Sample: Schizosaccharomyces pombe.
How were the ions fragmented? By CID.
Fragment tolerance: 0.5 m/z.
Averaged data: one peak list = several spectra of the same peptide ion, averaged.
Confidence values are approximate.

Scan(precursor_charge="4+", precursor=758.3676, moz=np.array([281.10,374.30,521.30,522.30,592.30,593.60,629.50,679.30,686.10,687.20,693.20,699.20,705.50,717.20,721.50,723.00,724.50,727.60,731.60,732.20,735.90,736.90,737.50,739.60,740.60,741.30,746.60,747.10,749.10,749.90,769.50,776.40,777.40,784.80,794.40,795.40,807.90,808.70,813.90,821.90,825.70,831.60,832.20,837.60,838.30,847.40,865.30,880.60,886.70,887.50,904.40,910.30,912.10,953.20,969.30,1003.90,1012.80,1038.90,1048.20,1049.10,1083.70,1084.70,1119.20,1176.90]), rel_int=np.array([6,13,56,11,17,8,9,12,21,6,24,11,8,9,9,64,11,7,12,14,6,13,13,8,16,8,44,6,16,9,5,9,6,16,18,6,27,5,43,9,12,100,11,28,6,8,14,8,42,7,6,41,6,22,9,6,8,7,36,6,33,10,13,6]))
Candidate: RPPGLFAAM[+15.9949]NDAIATAHADSAAADSAFAQR
How sure: 99%
Alternative assignments: -
Modifications: oxidation on M9
Formula: C129H200N40O43S
Cleavages seen: 9 of 29
From protein: Myosin-1 (myo1, Q9Y7Z8)
Protein's organism: Schizosaccharomyces pombe
Order taken from the database: R1-A12, I13-D19, S20-A21, A26-F27, Q29-R30
What each peak is:
374.30  y3
521.30  y4 or b5
592.30  y5
629.50  b12^2
679.30  y6
686.10  b13^2 or y21-18^3
699.20  b21^3
721.50  b14^2 or b7-18
723.00  b22^3
735.90  y15-18^2
746.60  b23^3
776.40  y7-18
784.80  b24^3
794.40  y7
813.90  b25^3
821.90  y17-18^2
837.60  y25^3 or b26^3
847.40  y8-18
865.30  y8
886.70  b27^3
910.30  b28^3
969.30  b19^2
1038.90  b21-18^2
1048.20  b21^2
1083.70  b22^2
1119.20  b23^2